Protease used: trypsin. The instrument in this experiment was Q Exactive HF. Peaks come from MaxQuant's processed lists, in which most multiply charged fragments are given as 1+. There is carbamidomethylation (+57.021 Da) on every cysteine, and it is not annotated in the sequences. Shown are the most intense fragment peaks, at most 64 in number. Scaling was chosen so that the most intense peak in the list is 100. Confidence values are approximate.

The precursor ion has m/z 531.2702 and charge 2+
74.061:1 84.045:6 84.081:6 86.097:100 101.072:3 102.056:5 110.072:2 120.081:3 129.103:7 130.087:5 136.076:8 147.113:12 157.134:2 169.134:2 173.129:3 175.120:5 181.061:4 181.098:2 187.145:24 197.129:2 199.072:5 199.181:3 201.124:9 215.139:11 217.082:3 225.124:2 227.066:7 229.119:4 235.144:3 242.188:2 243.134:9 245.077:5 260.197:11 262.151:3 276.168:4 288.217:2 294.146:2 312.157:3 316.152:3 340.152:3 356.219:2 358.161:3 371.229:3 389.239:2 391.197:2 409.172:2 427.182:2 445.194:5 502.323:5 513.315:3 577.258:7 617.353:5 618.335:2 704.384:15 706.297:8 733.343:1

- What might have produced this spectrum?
  EDLSDLEIK
Chance of being right: 0.99

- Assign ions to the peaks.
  {"imm(E-H2O)": 84.045, "imm(K-NH3)": 84.081, "imm(L/I)": 86.097, "a1": 102.056, "y1-H2O": 129.103, "y1-NH3": 130.087, "y1": 147.113, "LS-CO internal": 173.129, "LS internal": 201.124, "LE-CO internal": 215.139, "a2": 217.082, "LE-H2O internal": 225.124, "b2-H2O": 227.066, "DL internal": 229.119, "y2-H2O": 242.188, "LE internal": 243.134, "b2": 245.077, "y2": 260.197, "DLS internal": 316.152, "b3-H2O": 340.152, "LEI internal": 356.219, "b3": 358.161, "y3-H2O": 371.229, "y3": 389.239, "b4-H2O": 427.182, "b4": 445.194, "y4": 502.323, "y5": 617.353, "y6": 704.384}

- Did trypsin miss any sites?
  No missed sites.